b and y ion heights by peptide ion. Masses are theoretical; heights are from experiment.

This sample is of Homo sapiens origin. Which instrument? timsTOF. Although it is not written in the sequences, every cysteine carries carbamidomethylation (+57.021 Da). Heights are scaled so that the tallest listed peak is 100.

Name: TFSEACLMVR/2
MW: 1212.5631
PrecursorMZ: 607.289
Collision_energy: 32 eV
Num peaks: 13
249.123 44 b2
274.187 37 y2
336.155 11 b3
405.228 21 y3
518.312 31 y4
678.343 39 y5
749.380 50 y6
809.350 19 b7
878.422 21 y7
940.390 15 b8
965.454 100 y8
1039.459 13 b9
1112.523 13 y9

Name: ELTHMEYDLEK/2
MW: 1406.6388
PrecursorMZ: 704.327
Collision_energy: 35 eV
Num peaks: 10
243.134 88 b2
344.182 63 b3
481.241 100 b4
612.281 50 b5
796.372 31 y6
927.413 46 y7
1064.472 47 y8
1132.498 45 b9
1165.519 39 y9
1261.541 38 b10

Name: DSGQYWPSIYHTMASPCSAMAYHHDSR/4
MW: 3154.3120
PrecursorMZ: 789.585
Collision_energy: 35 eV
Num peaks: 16
260.088 100 b3
262.151 61 y2
326.152 79 y5 2+
388.146 91 b4
551.210 52 b5
651.296 91 y5
667.772 46 y11 2+
716.298 62 y12 2+
737.289 57 b6
795.333 93 y14 2+
860.853 68 y15 2+
862.872 43 b15 2+
991.414 18 b17 2+
1016.437 41 y8
1061.438 87 y18 2+
1210.022 66 y21 2+